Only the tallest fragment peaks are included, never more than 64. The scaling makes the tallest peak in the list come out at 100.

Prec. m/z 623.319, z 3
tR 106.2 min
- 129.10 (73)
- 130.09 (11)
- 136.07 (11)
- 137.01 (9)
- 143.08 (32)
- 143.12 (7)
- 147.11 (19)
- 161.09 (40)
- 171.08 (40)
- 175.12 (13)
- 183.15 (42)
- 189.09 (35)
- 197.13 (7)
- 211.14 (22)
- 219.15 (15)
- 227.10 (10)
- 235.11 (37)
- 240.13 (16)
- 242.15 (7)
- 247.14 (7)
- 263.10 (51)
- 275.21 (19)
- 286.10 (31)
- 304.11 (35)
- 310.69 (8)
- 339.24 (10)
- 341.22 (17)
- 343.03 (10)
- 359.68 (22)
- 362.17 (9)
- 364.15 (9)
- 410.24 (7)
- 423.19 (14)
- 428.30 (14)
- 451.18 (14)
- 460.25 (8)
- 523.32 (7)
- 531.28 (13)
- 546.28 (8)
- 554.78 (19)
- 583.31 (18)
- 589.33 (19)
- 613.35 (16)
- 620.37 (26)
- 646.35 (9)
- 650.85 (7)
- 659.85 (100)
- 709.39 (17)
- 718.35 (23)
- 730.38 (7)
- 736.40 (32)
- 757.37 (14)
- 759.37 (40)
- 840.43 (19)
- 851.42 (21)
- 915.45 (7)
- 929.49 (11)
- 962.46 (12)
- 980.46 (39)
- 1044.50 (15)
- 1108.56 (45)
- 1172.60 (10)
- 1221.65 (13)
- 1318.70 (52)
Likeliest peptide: STDFVPIKEDFGQEKK
Probability correct: 99%
Could also be: -
Modifications: none; Monoisotopic mass: 1866.9363 Da; Precursor neutral mass: 1866.935 Da; Stretches of unproven order: S1-T2, G12-E14
Labelled peaks:
- 129.10 (73) [y1-H2O]
- 130.09 (11) [y1-NH3]
- 136.07 (11) [unknown]
- 137.01 (9) [unknown]
- 143.08 (32) [unknown]
- 143.12 (7) [unknown]
- 147.11 (19) [y1]
- 161.09 (40) [a2]
- 171.08 (40) [b2-H2O]
- 175.12 (13) [unknown]
- 183.15 (42) [PI-CO internal]
- 189.09 (35) [b2]
- 197.13 (7) [VP internal]
- 211.14 (22) [PI internal]
- 219.15 (15) [FV-CO internal]
- 227.10 (10) [unknown]
- 235.11 (37) [DF-CO internal]
- 240.13 (16) [unknown]
- 242.15 (7) [unknown]
- 247.14 (7) [FV internal]
- 263.10 (51) [DF internal]
- 275.21 (19) [y2]
- 286.10 (31) [b3-H2O]
- 304.11 (35) [b3]
- 310.69 (8) [unknown]
- 339.24 (10) [PIK internal]
- 341.22 (17) [unknown]
- 343.03 (10) [unknown]
- 359.68 (22) [unknown]
- 362.17 (9) [DFV internal]
- 364.15 (9) [TDF internal]
- 410.24 (7) [unknown]
- 423.19 (14) [a4]
- 428.30 (14) [unknown]
- 451.18 (14) [b4]
- 460.25 (8) [unknown]
- 523.32 (7) [unknown]
- 531.28 (13) [unknown]
- 546.28 (8) [unknown]
- 554.78 (19) [y9++]
- 583.31 (18) [PIKED internal]
- 589.33 (19) [y5]
- 613.35 (16) [unknown]
- 620.37 (26) [unknown]
- 646.35 (9) [unknown]
- 650.85 (7) [y11-H2O++]
- 659.85 (100) [y11++]
- 709.39 (17) [y12++]
- 718.35 (23) [unknown]
- 730.38 (7) [PIKEDF internal]
- 736.40 (32) [y6]
- 757.37 (14) [unknown]
- 759.37 (40) [unknown]
- 840.43 (19) [y14++]
- 851.42 (21) [y7]
- 915.45 (7) [unknown]
- 929.49 (11) [unknown]
- 962.46 (12) [y8-H2O]
- 980.46 (39) [y8]
- 1044.50 (15) [unknown]
- 1108.56 (45) [y9]
- 1172.60 (10) [unknown]
- 1221.65 (13) [y10]
- 1318.70 (52) [y11]

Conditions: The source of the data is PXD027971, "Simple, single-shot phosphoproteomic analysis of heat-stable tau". Organisms in this study: Macaca mulatta and Rattus norvegicus. The sample: material: dorsolateral prefrontal cortex; time: 25.3 years of age; age group: aged; extract: heat-stable fraction, total lysate (unenriched). Protease for the digest: trypsin. The experiment used Q Exactive as its mass spectrometer.